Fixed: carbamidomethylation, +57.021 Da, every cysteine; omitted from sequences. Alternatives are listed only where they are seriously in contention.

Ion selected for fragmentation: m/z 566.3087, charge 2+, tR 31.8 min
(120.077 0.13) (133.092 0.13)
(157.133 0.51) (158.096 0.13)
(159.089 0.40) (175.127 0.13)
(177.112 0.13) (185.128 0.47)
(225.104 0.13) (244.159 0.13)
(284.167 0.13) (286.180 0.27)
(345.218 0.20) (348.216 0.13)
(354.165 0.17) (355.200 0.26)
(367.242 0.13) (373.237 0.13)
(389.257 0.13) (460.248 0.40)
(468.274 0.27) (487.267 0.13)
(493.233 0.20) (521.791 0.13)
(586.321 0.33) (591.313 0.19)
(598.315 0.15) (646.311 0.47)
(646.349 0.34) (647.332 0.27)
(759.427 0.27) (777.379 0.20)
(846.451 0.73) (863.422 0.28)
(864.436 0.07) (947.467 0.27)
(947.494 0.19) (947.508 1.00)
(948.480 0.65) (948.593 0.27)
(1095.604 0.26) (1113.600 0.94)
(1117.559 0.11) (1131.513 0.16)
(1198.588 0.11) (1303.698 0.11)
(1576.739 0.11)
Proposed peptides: {"ALTSLWDGLR": "secure"}
Modifications: none
Elemental formula: C51H82N14O15
Mass error: -4.9 ppm
Cleavages seen: 5 of 9
Precursor neutral mass: 1130.603 Da
Matched peaks:
345.218: y3
460.248: y4
759.427: y6
846.451: y7
947.494: y8
185.128: b2
286.180: b3
521.791: y9-H2O²⁺
355.200: b4-H2O
468.274: b5-H2O
157.133: a2
159.089: immonium W

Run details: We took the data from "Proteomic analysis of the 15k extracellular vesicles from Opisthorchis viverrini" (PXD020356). The sample was taken from Opisthorchis viverrini. Peptides were generated by digestion with trypsin. Spectra from TripleTOF 6600.